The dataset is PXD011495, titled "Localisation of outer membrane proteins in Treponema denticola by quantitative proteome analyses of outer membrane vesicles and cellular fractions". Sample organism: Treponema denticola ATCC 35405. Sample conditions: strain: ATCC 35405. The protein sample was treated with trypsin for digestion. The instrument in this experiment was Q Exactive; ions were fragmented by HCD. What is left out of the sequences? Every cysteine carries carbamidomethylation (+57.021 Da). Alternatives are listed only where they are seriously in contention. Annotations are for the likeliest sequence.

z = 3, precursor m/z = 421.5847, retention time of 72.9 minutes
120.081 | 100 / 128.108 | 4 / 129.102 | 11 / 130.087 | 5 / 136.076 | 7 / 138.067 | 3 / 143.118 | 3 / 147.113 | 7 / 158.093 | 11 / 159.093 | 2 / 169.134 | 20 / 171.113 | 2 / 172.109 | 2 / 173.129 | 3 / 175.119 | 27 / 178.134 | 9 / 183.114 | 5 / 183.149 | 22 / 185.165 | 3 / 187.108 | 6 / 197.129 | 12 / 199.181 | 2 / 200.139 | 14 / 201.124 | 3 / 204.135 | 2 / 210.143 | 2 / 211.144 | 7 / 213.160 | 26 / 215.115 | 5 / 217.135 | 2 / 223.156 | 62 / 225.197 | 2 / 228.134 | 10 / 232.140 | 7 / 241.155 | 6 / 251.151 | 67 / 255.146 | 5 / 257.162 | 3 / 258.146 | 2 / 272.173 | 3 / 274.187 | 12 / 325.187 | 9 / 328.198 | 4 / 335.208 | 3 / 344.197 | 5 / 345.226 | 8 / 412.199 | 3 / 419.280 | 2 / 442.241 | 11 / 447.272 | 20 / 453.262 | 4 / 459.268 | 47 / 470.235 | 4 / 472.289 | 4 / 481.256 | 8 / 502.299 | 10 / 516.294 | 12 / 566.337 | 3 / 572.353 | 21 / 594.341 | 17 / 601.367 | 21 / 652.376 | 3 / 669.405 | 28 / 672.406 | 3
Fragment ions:
175.12: y1
232.14: y2
345.23: y3
459.27: y4
572.35: y5
669.41: y6
335.21: y6++
251.15: b2
447.27: b4
594.34: b5
158.09: y1-NH3
215.12: y2-NH3
328.20: y3-NH3
442.24: y4-NH3
652.38: y6-NH3
223.16: a2
419.28: a4
143.12: LG-CO internal
169.13: PV-CO internal
171.11: LG internal
183.15: IP-CO internal
197.13: PV internal
200.14: IN-CO internal
211.14: IP internal
228.13: IN internal
325.19: PIN internal
344.20: PVF internal
120.08: Imm-F
Peptide matches:
1) HIPVFPINLGR, probability 0.99
Cleavages seen: 8 of 10; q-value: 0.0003; From protein: NAD kinase (nadK, Q73MB8)